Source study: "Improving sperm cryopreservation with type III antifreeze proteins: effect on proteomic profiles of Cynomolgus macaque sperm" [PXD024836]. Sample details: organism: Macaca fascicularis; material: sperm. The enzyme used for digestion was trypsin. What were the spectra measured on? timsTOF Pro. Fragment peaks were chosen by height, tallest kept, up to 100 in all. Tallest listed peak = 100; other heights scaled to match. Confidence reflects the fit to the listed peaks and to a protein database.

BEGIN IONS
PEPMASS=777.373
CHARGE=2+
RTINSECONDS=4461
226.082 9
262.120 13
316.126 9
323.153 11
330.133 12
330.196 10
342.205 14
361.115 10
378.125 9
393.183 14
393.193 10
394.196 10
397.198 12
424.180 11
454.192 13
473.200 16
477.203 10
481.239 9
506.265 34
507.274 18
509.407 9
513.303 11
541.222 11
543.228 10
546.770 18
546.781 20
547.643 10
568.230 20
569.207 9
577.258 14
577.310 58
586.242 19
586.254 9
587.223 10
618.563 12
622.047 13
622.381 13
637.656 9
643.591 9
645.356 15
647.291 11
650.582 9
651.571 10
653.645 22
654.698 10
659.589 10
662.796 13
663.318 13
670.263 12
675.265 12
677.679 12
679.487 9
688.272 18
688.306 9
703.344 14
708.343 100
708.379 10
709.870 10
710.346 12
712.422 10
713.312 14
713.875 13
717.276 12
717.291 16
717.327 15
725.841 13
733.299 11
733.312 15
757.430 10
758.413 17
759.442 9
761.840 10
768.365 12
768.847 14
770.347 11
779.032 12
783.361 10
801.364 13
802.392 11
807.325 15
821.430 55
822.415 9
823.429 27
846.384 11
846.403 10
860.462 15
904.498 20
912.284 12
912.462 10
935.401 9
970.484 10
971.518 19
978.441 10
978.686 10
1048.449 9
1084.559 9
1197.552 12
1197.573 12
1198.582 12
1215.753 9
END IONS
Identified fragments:
y3: 393.193
y5: 577.310
y6: 708.343
y7: 821.430
y10: 1197.573
y11²⁺: 663.318
b5: 586.242
b6: 733.312
b7: 846.403
y8-CH4SO: 904.498
b4-H2O: 454.192
b5-H2O: 568.230
prec-H2O²⁺: 768.365
y10 iso1: 1198.582
Possible peptides:
#1 DLQDNFLMALAM(+15.99)R, 99%
Calculated monoisotopic mass: 1552.7378 Da
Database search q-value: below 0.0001
Precursor neutral mass: 1552.731 Da